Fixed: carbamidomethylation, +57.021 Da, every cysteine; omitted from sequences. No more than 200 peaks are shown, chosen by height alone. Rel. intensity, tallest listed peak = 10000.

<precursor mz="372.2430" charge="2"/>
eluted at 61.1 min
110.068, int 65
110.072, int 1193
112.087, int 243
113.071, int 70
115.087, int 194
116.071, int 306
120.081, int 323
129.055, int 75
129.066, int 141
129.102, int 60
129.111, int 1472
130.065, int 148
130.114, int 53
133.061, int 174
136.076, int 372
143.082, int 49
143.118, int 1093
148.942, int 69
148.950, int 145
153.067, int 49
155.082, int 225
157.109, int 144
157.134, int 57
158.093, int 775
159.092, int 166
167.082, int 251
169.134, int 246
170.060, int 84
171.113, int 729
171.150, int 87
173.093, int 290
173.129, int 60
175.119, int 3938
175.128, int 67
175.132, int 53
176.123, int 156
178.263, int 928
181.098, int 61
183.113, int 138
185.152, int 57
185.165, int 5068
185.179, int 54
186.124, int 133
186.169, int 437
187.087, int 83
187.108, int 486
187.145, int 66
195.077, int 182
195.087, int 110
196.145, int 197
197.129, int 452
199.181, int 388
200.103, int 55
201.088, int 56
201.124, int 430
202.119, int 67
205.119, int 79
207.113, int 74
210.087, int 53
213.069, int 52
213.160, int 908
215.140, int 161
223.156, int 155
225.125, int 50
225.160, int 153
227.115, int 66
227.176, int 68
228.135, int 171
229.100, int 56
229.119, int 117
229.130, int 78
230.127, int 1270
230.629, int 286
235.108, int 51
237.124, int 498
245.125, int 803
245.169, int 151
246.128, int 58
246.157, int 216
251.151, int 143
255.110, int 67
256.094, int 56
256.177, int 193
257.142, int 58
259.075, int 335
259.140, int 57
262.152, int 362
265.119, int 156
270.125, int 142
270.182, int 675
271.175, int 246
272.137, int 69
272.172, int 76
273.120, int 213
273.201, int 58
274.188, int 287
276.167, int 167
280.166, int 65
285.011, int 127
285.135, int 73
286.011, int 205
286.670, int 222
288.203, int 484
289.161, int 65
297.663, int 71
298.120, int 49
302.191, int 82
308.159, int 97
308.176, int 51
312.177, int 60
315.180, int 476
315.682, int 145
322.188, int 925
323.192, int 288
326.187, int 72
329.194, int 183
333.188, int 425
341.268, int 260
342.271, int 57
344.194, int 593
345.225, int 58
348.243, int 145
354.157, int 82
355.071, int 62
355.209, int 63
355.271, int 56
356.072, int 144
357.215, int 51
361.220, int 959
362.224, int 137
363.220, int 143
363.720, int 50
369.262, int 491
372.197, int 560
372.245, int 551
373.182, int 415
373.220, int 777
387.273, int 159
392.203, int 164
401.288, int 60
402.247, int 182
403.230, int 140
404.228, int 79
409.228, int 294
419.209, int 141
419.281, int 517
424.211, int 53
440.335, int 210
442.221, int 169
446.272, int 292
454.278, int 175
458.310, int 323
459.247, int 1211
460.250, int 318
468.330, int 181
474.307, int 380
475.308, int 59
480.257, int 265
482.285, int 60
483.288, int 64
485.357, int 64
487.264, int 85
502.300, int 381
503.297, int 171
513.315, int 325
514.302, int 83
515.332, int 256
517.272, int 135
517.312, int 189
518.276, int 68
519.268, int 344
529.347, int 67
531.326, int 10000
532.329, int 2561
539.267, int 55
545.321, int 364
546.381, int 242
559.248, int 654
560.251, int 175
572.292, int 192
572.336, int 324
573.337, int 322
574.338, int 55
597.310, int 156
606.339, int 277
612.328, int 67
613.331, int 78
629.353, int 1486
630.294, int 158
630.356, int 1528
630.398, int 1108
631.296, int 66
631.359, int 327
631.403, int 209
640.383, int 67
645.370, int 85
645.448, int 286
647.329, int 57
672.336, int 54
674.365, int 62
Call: LVGIVSR
Assignment confidence: 0.99
Other candidates: none in contention
Theoretical neutral mass: 742.4701 Da
Error: +1.8 ppm
Explained intensity: 47%
Backbone bonds with an ion: 6 of 6
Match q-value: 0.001
Organism: Rhizobium etli
Order not shown by the fragments: none
Ion assignments: 112.09 imm R-NH3, 143.12 GI-CO internal, 157.11 y1-H2O, 158.09 y1-NH3, 171.11 GI internal, 175.12 y1, 176.12 y1 13C, 185.17 a2, 186.17 a2 13C, 187.11 VS internal, 213.16 b2, 245.13 y2-NH3, 246.13 y2-NH3 13C, 262.15 y2, 270.18 b3, 344.19 y3-NH3, 357.22 GIVS internal, 361.22 y3, 362.22 y3 13C, 372.25 parent(2+), 474.31 y4, 475.31 y4 13C, 513.32 y5-H2O, 514.30 y5-NH3, 531.33 y5, 532.33 y5 13C, 630.40 y6, 631.40 y6 13C

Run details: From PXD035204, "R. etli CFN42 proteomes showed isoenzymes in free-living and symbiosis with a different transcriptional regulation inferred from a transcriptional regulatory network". Species sampled: Rhizobium etli CFN 42. Experimental condition: strain: CFN42; material: free-living cells; setting: free-living culture; time: 6 h growth; medium: minimal medium with ammonium chloride and succinate. The digesting enzyme was trypsin. Tandem mass spectra were obtained on LTQ by means of HCD fragmentation.